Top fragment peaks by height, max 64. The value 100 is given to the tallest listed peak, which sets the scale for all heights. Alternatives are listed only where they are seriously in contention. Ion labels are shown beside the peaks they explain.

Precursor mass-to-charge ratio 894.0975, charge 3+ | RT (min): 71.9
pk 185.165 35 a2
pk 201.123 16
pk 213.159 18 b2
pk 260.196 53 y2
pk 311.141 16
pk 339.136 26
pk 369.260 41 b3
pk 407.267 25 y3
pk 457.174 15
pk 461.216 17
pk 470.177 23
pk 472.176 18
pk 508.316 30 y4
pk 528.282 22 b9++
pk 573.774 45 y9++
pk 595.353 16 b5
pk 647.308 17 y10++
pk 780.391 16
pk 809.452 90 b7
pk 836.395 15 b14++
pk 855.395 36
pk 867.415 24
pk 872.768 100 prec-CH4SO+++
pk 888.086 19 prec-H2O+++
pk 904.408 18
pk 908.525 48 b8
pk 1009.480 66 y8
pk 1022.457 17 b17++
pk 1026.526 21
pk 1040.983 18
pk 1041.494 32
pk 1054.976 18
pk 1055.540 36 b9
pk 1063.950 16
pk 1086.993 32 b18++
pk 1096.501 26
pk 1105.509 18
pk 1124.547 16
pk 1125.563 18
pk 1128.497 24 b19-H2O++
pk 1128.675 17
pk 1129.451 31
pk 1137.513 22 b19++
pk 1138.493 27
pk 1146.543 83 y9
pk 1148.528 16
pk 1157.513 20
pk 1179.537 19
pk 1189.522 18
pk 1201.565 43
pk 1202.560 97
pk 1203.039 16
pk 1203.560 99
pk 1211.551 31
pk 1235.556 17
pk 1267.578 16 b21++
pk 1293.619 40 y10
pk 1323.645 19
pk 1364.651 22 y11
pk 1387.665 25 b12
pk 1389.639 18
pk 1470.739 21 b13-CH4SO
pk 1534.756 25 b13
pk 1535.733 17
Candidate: LVRPEVDVM(ox)C(cam)TAFHDNE(me)ETFLK
Reliability: weak
Lower-ranked matches: LVRPEVDVM(ox)C(cam)TAFHD(me)NEETFLK - very weak; LVRPEVDVM(ox)C(cam)TAFHDNEE(me)TFLK - very weak
Positional isomers that this scan does not fully resolve.
Protein's organism: Homo sapiens

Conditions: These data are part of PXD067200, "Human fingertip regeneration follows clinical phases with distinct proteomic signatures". Organism(s): Homo sapiens. Sample conditions: material: wound fluid; clinical group: fingertip amputation wound; treatment: silicone finger cap. The digestion used trypsin. Data acquired on Q Exactive HF.